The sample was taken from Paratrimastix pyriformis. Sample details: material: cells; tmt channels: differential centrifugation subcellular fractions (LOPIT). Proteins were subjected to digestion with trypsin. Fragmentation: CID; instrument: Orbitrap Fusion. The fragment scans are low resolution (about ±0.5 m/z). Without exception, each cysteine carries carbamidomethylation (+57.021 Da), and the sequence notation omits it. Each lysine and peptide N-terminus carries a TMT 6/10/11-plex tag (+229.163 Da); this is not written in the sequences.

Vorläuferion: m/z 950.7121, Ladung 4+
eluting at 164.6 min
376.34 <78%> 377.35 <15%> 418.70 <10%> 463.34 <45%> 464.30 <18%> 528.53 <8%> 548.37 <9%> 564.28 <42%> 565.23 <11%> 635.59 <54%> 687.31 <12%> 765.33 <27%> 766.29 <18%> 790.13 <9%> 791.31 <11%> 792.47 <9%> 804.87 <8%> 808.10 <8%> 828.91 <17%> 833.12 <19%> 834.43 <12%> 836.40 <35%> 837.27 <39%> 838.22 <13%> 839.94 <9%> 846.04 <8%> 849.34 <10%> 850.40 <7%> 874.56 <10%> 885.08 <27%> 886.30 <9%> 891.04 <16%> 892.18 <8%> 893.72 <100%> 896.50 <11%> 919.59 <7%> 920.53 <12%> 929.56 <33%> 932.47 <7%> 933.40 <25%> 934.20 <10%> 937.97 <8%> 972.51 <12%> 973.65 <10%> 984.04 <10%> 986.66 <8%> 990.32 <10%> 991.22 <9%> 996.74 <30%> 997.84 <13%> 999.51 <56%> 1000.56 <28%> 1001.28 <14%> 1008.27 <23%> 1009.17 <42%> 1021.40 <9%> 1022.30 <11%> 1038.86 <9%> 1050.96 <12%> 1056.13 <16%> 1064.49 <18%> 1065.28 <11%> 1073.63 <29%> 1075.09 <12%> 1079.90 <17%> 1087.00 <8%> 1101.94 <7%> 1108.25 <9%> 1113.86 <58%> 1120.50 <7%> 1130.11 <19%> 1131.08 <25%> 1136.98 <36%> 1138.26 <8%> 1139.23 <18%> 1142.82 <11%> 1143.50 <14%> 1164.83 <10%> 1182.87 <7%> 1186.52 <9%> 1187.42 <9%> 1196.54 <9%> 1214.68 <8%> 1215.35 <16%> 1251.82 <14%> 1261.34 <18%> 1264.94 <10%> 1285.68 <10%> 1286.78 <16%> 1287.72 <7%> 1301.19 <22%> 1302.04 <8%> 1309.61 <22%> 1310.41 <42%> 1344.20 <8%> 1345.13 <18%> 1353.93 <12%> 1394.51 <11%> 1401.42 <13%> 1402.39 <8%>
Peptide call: FTTSVAYNN(+0.98)GSGDQIACGAMDGAVSVFDVATSK, probability 80% / FTTSVAYN(+0.98)NGSGDQIACGAMDGAVSVFDVATSK, probability 5%
These differ only in where the modification sits.
From protein: WD repeat protein 61 (PAPYR_2648, A0ABQ8UQR9); Residues: 151-183; Species: Paratrimastix pyriformis
Identified fragments, assuming the first: y1 376.34, b7 999.51, y4 635.59, y2 463.34, y3 564.28, b17++ 1009.17, b6 836.40, y7 996.74, b7 M+1 1000.56, b5 765.33, y18++ 1008.27, b24++ 1309.61, y2 M+1 464.30, y24++ 1286.78, y7 M+1 997.84, y26++ 1401.42, y17++ 972.51, y3 M+1 565.23, y6 849.34, b10 1285.68, y22++ 1214.68, y25++ or b25-H2O++ 1344.20, y9 1182.87